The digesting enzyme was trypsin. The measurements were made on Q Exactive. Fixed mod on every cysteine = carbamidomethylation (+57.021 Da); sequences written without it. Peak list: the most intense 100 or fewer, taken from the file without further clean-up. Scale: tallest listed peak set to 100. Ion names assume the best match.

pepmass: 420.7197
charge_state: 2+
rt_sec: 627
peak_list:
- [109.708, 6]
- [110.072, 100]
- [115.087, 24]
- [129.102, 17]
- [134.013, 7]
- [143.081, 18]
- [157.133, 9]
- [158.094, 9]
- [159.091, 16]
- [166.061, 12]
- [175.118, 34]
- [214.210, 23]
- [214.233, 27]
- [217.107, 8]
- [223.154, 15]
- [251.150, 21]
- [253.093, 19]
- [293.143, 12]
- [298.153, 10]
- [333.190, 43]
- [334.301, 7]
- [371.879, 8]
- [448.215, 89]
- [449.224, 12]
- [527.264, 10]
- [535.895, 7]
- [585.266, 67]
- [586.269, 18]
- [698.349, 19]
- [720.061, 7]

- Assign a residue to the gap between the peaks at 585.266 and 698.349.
  The residue matching the gap of 113.083 is leucine or isoleucine (L/I), residue mass 113.084.

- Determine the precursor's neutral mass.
  839.425 Da, i.e. (m/z − 1.00728) × 2.

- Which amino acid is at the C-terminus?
  Arginine (R).

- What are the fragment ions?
  175.12 y1; 333.19 y3; 448.22 y4; 585.27 y5; 293.14 y5^2; 698.35 y6; 143.08 b2; 158.09 y1-17; 115.09 a2; 223.15 internal LH-28; 251.15 internal LH; 253.09 internal HD; 110.07 imm. H; 586.27 y5+i

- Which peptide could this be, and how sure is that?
  AALHDASR - 99%